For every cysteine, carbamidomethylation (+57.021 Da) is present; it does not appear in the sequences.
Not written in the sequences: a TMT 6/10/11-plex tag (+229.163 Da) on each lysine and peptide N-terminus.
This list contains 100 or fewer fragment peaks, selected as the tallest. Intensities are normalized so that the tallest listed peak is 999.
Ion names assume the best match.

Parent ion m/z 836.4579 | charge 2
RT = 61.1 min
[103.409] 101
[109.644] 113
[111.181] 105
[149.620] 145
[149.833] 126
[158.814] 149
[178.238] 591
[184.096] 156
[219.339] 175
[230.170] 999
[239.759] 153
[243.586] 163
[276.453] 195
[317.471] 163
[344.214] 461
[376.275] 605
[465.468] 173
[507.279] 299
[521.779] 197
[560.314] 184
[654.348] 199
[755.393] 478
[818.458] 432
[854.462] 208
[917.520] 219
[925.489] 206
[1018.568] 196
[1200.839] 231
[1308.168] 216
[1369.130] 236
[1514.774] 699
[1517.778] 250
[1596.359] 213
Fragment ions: 376.275 [y1 +K] | 818.458 [y5] | 917.520 [y6 +V] | 1018.568 [y7 +T] | 344.214 [b1 +N] | 507.279 [b2 +Y] | 654.348 [b3 +F] | 755.393 [b4 +T] | 854.462 [b5 +V] | 925.489 [b6 +A] | 230.170 [cleaved tag]
Candidates, best first: {"NYFTVAQNEK": 0.99}
Chemical formula: C70[13C]8H120N16[15N]2O22
Calculated mass: 1670.9034 Da
Intensity explained: 48%
Backbone bonds with an ion: 7 of 9
Source protein: Sulfotransferase (SULT1B1, M3W895)
Position in protein: 267-276
Residues whose order the peaks leave open: Q7-E9

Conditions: Sample species: Felis catus. Sample conditions: material: kidney medulla. The digest was prepared with trypsin. MS/MS acquired on Orbitrap Fusion Lumos.